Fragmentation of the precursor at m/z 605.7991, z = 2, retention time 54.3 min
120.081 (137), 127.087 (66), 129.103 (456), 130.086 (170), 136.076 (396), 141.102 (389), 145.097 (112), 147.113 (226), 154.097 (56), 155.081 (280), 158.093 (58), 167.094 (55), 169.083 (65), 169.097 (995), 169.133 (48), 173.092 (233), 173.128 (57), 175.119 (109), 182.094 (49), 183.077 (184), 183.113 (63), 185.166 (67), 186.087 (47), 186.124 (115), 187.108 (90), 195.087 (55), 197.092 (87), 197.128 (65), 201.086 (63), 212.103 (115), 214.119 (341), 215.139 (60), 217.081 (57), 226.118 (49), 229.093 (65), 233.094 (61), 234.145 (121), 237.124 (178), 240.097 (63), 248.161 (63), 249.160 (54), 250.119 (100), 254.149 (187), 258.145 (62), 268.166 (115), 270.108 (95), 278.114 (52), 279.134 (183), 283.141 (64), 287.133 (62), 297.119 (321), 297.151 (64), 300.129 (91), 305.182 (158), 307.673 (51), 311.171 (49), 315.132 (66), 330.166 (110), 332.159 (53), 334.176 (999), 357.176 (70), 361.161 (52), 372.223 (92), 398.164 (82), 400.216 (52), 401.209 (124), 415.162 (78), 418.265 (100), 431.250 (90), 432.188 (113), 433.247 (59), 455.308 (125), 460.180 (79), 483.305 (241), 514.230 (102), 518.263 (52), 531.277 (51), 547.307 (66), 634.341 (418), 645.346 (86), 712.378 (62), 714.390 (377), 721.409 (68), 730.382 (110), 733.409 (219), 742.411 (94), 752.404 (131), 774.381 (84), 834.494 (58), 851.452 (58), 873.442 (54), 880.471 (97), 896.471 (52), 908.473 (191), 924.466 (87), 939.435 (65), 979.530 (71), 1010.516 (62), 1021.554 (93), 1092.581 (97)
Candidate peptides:
1. EANYVSELASK (almost certain)
Molecular formula: C52H83N13O20 | Intensity explained: 27% | Bonds covered: 9 of 10 | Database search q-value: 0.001
Peak annotations: [(147.113, "y1"), (234.145, "y2"), (305.182, "y3"), (418.265, "y4"), (547.307, "y5"), (634.341, "y6"), (733.409, "y7"), (896.471, "y8"), (1010.516, "y9"), (201.086, "b2"), (315.132, "b3"), (129.103, "y1-H2O"), (130.086, "y1-NH3"), (183.077, "b2-H2O"), (297.119, "b3-H2O"), (460.180, "b4-H2O"), (173.092, "a2"), (287.133, "a3"), (330.166, "int(SEL)"), (136.076, "Y immonium")]

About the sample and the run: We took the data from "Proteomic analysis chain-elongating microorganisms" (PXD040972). Recorded for this sample: organism: Clostridium kluyveri-dominated enrichment culture; material: cell pellet; medium: mineral medium. Proteolysis: trypsin. These are HCD spectra acquired on Q Exactive.